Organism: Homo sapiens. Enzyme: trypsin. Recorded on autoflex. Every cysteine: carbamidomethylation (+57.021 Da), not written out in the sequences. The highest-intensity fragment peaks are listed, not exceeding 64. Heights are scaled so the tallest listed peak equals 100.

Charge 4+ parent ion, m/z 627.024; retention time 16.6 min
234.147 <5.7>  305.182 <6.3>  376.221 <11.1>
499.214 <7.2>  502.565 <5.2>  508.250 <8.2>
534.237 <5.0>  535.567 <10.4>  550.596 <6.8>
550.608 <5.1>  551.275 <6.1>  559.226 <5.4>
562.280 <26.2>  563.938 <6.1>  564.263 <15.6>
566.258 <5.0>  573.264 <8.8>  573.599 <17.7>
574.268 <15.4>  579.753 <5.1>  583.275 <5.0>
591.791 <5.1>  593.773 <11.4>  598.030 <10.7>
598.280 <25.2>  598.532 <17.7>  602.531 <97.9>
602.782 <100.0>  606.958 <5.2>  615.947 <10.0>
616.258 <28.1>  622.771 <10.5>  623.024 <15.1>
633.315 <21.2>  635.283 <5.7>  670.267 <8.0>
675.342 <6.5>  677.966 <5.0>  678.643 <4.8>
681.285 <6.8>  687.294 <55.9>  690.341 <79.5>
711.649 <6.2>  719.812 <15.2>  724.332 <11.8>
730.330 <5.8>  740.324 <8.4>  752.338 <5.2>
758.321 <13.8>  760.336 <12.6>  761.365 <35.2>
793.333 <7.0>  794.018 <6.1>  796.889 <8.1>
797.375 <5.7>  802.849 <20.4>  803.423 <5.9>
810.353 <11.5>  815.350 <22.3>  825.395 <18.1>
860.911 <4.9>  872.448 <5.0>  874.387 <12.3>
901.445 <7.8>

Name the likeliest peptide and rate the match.
- KDEGEGAAGAGDHKDPS[Phospho]LGAGEAASK - 99%

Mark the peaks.
ion	m/z
y_2	234.147
y_3	305.182
y_4	376.221
y_11^2+	534.237
b_5	559.226
y_6	562.280
y_17^3+	564.263
precursor-98^4+	602.531
precursor-98^4+ isotope	602.782
b_6	616.258
precursor-17^4+	622.771
precursor-17^4+ isotope	623.024
y_7	633.315
b_7-17	670.267
y_14-98^2+	675.342
b_7	687.294
y_8	690.341
y_23^3+	711.649
b_15^2+	719.812
y_14^2+	724.332
b_8-18	740.324
b_8	758.321
y_16-98^2+	761.365
y_17-98^2+	796.889
b_17-98^2+	802.849
y_9	803.423
y_16^2+	810.353
b_9	815.350
y_18-98^2+	825.395
y_19-98^2+	860.911
y_10-98	872.448
y_18^2+	874.387

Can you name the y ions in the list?
y2, y3, y4, y6, y7, y8, y9, y11, y14, y16, y17, y18 and y23.

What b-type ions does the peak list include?
b5, b6, b7, b8, b9 and b15.

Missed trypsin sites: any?
After K1 and K14; 2 in total.